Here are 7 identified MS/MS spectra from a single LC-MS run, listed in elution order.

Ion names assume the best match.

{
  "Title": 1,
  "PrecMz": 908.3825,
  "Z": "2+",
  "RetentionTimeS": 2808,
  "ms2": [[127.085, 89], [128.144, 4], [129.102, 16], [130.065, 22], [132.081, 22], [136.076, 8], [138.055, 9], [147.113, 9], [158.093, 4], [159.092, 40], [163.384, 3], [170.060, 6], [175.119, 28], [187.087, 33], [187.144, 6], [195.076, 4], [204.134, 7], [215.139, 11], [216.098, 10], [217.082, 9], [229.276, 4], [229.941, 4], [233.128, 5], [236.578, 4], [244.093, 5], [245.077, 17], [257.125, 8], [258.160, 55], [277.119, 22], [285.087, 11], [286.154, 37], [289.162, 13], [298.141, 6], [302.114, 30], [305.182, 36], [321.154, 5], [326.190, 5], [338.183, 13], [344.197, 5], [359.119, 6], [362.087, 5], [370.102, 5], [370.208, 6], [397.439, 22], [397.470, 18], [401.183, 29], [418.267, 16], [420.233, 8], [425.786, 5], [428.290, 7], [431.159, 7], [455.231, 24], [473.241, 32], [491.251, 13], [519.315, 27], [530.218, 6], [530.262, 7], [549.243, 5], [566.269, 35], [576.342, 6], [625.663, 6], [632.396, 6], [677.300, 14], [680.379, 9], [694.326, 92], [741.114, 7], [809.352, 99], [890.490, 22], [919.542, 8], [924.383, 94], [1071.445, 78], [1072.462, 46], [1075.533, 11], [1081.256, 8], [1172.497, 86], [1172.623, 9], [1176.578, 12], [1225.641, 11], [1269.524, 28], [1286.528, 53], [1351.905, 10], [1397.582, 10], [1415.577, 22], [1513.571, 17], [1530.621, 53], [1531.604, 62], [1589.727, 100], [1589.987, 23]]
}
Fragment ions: 175.119 = y1 +R; 338.183 = y2 +Y; 566.269 = y4 +NN; 694.326 = y5 +Q; 809.352 = y6 +D; 924.383 = y7 +D; 1071.445 = y8 +F; 1172.497 = y9 +T; 1286.528 = y10 +N; 1415.577 = y11 +E; 1530.621 = y12 +D; 286.154 = b2 +VW; 401.183 = b3 +D; 530.218 = b4 +E; 158.093 = y1-NH3; 321.154 = y2-NH3; 549.243 = y4-NH3; 677.300 = y5-NH3; 1269.524 = y10-NH3; 1397.582 = y11-H2O; 1513.571 = y12-NH3; 258.160 = a2; 216.098 = int(NT); 217.082 = int(DE-CO); 244.093 = int(EN); 245.077 = int(DE); 302.114 = int(WD); 359.119 = int(DEN); 431.159 = int(WDE); 136.076 = immonium Y; 159.092 = immonium W
Proposed peptides:
1. VWDENTFDDQNNYR	99%
Formula: C78H106N22O29
Monoisotopic mass: 1814.7496 Da
Explained intensity: 52%
From protein: peptidylamidoglycolate lyase (C0L926)
Position in protein: 87-100
Measured neutral mass: 1814.750 Da

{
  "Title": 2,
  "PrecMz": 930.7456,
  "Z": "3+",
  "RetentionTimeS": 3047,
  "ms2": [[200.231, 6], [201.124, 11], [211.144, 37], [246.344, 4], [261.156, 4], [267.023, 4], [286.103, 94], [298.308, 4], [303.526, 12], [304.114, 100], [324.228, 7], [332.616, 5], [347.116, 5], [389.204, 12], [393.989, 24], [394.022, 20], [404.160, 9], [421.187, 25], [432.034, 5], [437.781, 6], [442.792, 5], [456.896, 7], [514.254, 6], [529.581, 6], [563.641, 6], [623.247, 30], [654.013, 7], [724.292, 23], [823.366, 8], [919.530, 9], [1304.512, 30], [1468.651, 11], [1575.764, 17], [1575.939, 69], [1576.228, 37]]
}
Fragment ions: 261.156 = y2 +NK; 421.187 = y3 +C(cam); 623.247 = y5 +SD; 724.292 = y6 +T; 823.366 = y7 +V; 1304.512 = y11; 304.114 = b3 +STD; 514.254 = b5 +LP; 404.160 = y3-NH3; 286.103 = b3-H2O; 201.124 = int(IS); 211.144 = int(LP); 324.228 = int(LPI)
Proposed peptides:
1. STDLPIISC(cam)EQLEHNDDVTSDC(cam)NK	90%
Formula: C112H180N32O47S2
Monoisotopic mass: 2789.2120 Da
Explained intensity: 58%
From protein: Protein-tyrosine-phosphatase (A0A3Q0KEX7)
Position in protein: 517-540
Measured neutral mass: 2789.215 Da

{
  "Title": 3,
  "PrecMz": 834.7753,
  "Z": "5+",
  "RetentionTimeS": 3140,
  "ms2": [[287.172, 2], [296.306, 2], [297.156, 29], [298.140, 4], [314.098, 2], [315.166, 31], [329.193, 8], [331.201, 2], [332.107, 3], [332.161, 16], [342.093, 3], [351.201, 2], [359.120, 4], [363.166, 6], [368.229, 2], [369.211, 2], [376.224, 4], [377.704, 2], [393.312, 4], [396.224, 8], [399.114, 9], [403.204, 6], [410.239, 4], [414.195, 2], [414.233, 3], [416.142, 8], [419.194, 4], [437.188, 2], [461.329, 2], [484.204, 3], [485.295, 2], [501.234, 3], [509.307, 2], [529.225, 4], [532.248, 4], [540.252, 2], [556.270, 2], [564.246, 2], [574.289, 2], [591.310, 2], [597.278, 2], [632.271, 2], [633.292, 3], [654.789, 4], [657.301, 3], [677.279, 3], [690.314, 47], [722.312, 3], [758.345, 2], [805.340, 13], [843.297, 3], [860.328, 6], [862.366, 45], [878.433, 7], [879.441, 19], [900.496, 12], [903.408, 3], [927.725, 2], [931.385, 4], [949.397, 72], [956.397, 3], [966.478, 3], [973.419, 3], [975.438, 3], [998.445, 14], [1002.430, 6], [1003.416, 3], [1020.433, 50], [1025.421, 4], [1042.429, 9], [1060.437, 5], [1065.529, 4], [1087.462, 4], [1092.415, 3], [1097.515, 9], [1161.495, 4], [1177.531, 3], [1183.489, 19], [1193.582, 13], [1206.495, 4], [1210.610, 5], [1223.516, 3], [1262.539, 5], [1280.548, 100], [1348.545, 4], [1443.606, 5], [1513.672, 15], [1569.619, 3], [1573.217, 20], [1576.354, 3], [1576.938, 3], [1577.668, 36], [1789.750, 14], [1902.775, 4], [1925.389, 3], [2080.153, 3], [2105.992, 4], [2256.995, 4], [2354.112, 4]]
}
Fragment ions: 329.193 = y3 +PGR; 485.295 = y4 +R; 540.252 = y9(2+); 597.278 = y10(2+) +N; 654.789 = y11(2+) +D; 1577.668 = y14 +GPD; 1789.750 = y16 +PD; 1183.489 = y20(2+); 376.224 = b3 +YLV; 591.310 = b5 +NT; 1513.672 = y14-CH4SO; 574.289 = b5-NH3
Proposed peptides:
1. YLVNTVLTEDEAKADAAEHM(ox)YPDGPDDNGNM(ox)FERPGR	90%
Formula: C176H265N49O65S2
Monoisotopic mass: 4168.8379 Da
Explained intensity: 13%
From protein: Cytochrome C1, putative (G4LZ24)
Position in protein: 100-136
Measured neutral mass: 4168.840 Da

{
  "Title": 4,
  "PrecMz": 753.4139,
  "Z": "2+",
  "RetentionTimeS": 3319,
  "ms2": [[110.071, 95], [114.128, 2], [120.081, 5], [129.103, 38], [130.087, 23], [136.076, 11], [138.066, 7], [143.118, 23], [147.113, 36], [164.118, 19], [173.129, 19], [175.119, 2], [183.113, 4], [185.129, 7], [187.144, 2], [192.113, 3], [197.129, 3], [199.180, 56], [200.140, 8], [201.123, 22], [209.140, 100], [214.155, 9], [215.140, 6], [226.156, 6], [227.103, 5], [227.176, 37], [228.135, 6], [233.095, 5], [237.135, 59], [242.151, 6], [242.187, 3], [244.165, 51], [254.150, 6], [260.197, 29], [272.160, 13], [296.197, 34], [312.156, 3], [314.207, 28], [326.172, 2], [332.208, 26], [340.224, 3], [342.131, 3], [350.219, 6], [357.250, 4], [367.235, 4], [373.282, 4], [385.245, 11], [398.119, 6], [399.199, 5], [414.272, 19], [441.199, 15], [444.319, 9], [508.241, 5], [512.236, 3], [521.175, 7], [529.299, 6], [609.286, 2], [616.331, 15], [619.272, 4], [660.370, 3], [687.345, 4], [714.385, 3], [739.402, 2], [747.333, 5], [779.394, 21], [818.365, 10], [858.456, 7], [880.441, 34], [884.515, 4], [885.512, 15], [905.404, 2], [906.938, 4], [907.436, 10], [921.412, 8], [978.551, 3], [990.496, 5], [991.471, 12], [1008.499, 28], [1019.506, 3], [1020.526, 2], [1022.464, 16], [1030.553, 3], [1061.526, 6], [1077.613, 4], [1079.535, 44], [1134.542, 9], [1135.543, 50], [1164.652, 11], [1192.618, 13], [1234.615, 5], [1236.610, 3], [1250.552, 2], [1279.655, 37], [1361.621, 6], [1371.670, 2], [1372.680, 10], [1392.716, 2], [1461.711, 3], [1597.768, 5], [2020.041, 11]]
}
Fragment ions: 147.113 = y1 +K; 244.165 = y2 +P; 357.250 = y3 +L; 414.272 = y4 +G; 529.299 = y5 +D; 616.331 = y6 +S; 779.394 = y7 +Y; 880.441 = y8 +T; 1008.499 = y9 +Q; 1079.535 = y10 +A; 1192.618 = y11 +L; 1279.655 = y12 +S; 227.176 = b2 +IL; 314.207 = b3 +S; 129.103 = y1-H2O; 130.087 = y1-NH3; 226.156 = y2-H2O; 340.224 = y3-NH3; 990.496 = y9-H2O; 991.471 = y9-NH3; 1061.526 = y10-H2O; 296.197 = b3-H2O; 199.180 = a2; 254.150 = int(SLA-H2O); 272.160 = int(SLA); 385.245 = int(LSLA); 136.076 = immonium Y
Proposed peptides:
1. ILSLAQTYSDGLPK	99%
Formula: C68H112N16O22
Monoisotopic mass: 1504.8137 Da
Explained intensity: 43%
Measured neutral mass: 1504.813 Da
Looks chimeric with: HVLTGYGERLEDPEVDAILK/3 at m/z 752.06, with 237.135 = b2; 260.197 = y2; 350.219 = b3; 373.282 = y3; 444.319 = y4; 884.515 = y8

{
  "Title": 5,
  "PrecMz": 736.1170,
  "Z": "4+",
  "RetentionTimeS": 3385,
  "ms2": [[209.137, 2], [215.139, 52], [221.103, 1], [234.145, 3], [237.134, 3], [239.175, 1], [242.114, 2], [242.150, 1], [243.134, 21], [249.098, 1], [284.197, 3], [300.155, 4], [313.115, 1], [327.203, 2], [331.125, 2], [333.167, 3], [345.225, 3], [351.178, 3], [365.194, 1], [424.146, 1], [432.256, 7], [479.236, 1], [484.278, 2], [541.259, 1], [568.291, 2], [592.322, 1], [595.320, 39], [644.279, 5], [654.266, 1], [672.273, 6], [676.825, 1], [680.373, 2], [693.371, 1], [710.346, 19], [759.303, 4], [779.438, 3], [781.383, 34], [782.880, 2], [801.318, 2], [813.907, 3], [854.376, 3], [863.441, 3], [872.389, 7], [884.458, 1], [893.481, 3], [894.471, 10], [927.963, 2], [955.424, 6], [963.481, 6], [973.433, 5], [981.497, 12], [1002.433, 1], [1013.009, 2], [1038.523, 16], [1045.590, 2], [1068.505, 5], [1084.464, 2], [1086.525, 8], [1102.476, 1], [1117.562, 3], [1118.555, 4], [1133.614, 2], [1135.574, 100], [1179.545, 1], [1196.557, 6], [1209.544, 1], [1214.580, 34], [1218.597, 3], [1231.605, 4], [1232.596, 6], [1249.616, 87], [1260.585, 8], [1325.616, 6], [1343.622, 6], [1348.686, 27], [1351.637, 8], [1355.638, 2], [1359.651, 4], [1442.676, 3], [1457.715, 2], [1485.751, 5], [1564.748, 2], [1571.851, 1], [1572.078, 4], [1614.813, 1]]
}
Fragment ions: 345.225 = y3 +GLR; 432.256 = y4 +S; 595.320 = y5 +Y; 710.346 = y6 +D; 781.383 = y7 +A; 894.471 = y8 +I; 981.497 = y9 +S; 1038.523 = y10 +G; 1135.574 = y11 +P; 568.291 = y11(2+); 1249.616 = y12 +N; 1348.686 = y13 +V; 1485.751 = y14 +H; 243.134 = b2 +LE; 300.155 = b3 +G; 963.481 = y9-H2O; 1117.562 = y11-H2O; 1118.555 = y11-NH3; 1231.605 = y12-H2O; 1232.596 = y12-NH3; 215.139 = a2; 237.134 = int(HV); 242.114 = int(PGS); 242.150 = int(IQ); 331.125 = int(GGTD); 351.178 = int(HVN); 365.194 = int(QHV); 479.236 = int(QHVN); 541.259 = int(PGSIAD)
Proposed peptides:
1. LEGGTDFGHSITIQHVNPGSIADYSGLR	98%
Formula: C128H197N37O43
Monoisotopic mass: 2940.4366 Da
Explained intensity: 71%
From protein: Putative pdz and lim domain protein (G4VPH8)
Position in protein: 23-50
Measured neutral mass: 2940.439 Da

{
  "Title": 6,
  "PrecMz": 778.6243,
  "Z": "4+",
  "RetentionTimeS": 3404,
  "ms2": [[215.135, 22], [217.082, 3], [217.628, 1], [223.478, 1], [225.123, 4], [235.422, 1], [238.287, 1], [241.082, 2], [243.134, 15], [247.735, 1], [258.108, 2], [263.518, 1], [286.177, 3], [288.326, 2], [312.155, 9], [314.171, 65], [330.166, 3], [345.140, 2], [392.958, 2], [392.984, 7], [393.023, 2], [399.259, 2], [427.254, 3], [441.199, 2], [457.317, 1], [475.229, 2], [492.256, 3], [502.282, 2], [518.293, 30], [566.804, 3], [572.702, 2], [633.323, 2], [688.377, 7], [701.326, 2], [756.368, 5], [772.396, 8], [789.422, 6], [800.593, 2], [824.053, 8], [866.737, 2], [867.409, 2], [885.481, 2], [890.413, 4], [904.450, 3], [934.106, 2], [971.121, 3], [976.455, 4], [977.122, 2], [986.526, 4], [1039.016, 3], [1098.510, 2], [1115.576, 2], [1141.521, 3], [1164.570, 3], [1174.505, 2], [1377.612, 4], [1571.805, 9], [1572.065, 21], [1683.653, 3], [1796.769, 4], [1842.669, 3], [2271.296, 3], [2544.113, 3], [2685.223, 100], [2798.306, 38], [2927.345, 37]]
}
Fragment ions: 518.293 = y4; 633.323 = y5 +D; 789.422 = y6 +R; 502.282 = y8(2+) +TI; 566.804 = y9(2+) +E; 756.368 = y12(2+) +SYE; 866.737 = y21(3+); 2685.223 = y22 +S; 2798.306 = y23 +I; 2927.345 = y24 +E; 976.455 = y24(3+); 314.171 = b3 +ALE; 427.254 = b4 +I; 772.396 = y6-NH3; 885.481 = y7-NH3; 986.526 = y8-NH3; 1115.576 = y9-NH3; 286.177 = a3; 399.259 = a4; 217.082 = int(SE); 225.123 = int(LE-H2O); 243.134 = int(LE); 258.108 = int(EQ); 312.155 = int(EIS-H2O); 330.166 = int(EIS); 345.140 = int(SEQ)
Proposed peptides:
1. ALEISEQESAQREESYEETIRDLTER	90%
Formula: C128H207N37O53
Monoisotopic mass: 3110.4640 Da
Explained intensity: 70%
Measured neutral mass: 3110.468 Da

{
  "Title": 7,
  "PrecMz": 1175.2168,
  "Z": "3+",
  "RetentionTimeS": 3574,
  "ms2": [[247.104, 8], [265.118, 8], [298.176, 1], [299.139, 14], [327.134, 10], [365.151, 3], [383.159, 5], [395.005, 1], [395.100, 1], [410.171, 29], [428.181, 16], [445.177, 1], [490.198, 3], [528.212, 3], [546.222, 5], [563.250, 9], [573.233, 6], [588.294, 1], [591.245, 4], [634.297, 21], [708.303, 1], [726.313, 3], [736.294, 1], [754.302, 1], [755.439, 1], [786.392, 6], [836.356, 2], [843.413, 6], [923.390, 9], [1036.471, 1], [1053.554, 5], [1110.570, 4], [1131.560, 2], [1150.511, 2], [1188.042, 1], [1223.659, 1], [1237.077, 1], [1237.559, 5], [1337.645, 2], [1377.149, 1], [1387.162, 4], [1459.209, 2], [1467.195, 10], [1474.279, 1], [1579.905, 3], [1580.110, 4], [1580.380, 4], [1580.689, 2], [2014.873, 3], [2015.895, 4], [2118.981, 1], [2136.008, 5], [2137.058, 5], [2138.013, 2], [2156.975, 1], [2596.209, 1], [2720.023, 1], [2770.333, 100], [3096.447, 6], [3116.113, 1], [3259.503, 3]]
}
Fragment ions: 634.297 = y5; 836.356 = y7 +SD; 923.390 = y8 +S; 1036.471 = y9 +L; 1150.511 = y10 +N; 1237.559 = y11 +S; 2015.895 = y19; 1237.077 = y23(2+); 2770.333 = y26 +PSI; 1467.195 = y27(2+) +Y; 3096.447 = y28 +Y; 3259.503 = y29 +Y; 265.118 = b2 +YT; 428.181 = b3 +Y; 591.245 = b4 +Y; 754.302 = b5 +Y; 1377.149 = y26-NH3(2+); 247.104 = b2-H2O; 410.171 = b3-H2O; 573.233 = b4-H2O; 736.294 = b5-H2O; 563.250 = a4; 726.313 = a5; 298.176 = int(PSI); 299.139 = int(YY-CO); 327.134 = int(YY); 490.198 = int(YYY)
Proposed peptides:
1. YTYYYPSIVTTRPLSSSGSYSNLSSDMQAER	90%
Formula: C154H231N39O54S
Monoisotopic mass: 3522.6249 Da
Explained intensity: 75%
Measured neutral mass: 3522.629 Da

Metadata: The sample comes from Schistosoma mansoni. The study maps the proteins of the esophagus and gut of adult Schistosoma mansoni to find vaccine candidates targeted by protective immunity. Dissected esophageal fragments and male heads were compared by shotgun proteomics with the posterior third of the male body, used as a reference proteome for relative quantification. Experimental condition: material: esophageal fragment; time: adult, 45 days after mouse infection. Protease: trypsin.